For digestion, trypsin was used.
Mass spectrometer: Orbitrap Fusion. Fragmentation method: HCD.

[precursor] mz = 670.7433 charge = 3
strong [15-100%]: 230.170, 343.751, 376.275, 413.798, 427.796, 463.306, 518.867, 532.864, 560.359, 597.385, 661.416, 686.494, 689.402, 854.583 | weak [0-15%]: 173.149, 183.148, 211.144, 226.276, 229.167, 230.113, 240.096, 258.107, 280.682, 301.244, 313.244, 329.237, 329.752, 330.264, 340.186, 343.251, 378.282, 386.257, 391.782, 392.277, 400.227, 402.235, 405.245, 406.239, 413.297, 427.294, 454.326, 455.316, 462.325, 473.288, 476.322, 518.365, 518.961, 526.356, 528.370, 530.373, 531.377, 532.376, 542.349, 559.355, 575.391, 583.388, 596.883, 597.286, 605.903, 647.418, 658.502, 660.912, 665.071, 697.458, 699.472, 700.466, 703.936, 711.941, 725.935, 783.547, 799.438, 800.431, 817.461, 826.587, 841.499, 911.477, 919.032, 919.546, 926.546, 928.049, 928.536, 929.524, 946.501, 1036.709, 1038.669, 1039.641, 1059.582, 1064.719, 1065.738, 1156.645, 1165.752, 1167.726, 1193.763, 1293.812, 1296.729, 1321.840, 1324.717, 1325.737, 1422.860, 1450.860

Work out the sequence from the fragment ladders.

Precursor neutral mass is 2009.208 Da (m/z 670.7433, charge state 3+).

The y-ion series, read from the C-terminus, with a start of 19.018 (water plus a proton):
y1 376.275: +357.257 = K(+229.16)
y2 463.306: +87.031 = S
y3 560.359: +97.053 = P
y4 689.402: +129.043 = E
y5 817.461: +128.059 = Q
y6 946.501: +129.040 = E
y7 1059.582: +113.081 = L/I
y8 1156.645: +97.063 = P
y10 1324.717: +168.072 = possibly A + P
The whole peptide (MH+) lies 685.50 above the last y ion, matching possibly K(+229.16) + V, after taking off the terminal +229.16

b ladder from the N-terminus, baseline proton = 1.007:
b1 329.237: +328.230 = V with the terminal +229.16
b2 686.494: +357.257 = K(+229.16)
b3 783.547: +97.053 = P
b4 854.583: +71.036 = A
b6 1064.719: +210.136 = possibly L/I + P
b7 1193.763: +129.044 = E
b9 1450.860: +257.097 = possibly A + W, or C(+57.02) + P, or E + Q
From the final b ion to the full peptide (MH+, water subtracted): 541.34 = unidentified residues

Assigned peptide [TMT6plex]-VK[TMT6plex]PAPIEQEPSK[TMT6plex], theoretical mass 2009.213 Da. The masses do not tell L from I, so that choice is not read from the ladders.

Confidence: 0.99
Ions assigned: 183.148 = int. PI-CO; 211.144 = int. PI; 230.113 = int. EQ-CO; 230.170 = tag ion; 240.096 = int. EQ-H2O; 258.107 = int. EQ; 280.682 = y3++; 301.244 = a1; 329.237 = b1; 340.186 = int. PIE; 343.751 = b2++; 376.275 = y1; 392.277 = b3++; 400.227 = y5-H2O++; 427.796 = b4++; 455.316 = int. K[TMT6plex]P; 463.306 = y2; 476.322 = b5++; 526.356 = int. K[TMT6plex]PA; 532.864 = b6++; 542.349 = y3-H2O; 560.359 = y3; 597.286 = int. PIEQE; 597.385 = b7++; 658.502 = a2; 661.416 = b8++; 665.071 = prec-NH3+++; 686.494 = b2; 689.402 = y4; 725.935 = b9++; 783.547 = b3; 800.431 = y5-NH3; 817.461 = y5; 826.587 = a4; 841.499 = y11++; 854.583 = b4; 946.501 = y6; 1059.582 = y7; 1064.719 = b6; 1156.645 = y8; 1193.763 = b7; 1324.717 = y10; 1422.860 = a9; 1450.860 = b9